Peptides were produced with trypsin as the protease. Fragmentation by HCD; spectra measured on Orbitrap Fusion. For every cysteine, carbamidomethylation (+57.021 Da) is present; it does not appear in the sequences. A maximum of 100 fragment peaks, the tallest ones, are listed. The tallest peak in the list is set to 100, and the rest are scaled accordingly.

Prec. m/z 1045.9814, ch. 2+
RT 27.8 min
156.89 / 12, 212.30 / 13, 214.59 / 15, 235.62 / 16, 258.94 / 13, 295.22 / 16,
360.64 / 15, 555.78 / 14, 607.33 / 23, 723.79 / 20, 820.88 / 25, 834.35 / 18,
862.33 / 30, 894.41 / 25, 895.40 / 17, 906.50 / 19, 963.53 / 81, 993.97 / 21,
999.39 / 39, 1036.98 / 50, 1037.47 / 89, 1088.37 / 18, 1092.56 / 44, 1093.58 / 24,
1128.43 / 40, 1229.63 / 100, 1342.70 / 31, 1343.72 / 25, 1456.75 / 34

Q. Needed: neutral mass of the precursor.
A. Result 2089.948 Da; calc: (m/z − 1.00728) × 2.

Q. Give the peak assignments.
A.
y(8) 906.50
y(9) +G 963.53
y(10) +E 1092.56
y(11) +H 1229.63
y(13) +NI 1456.75
b(8) 862.33
b(9) +H 999.39
b(10) +E 1128.43
b(15) 2+ 820.88
b(16) 2+ +F 894.41
p-H2O 2+ 1036.98
p-NH3 2+ 1037.47

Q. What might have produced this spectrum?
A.
1. SGNSCENIHEGSVIRFPTS (confident)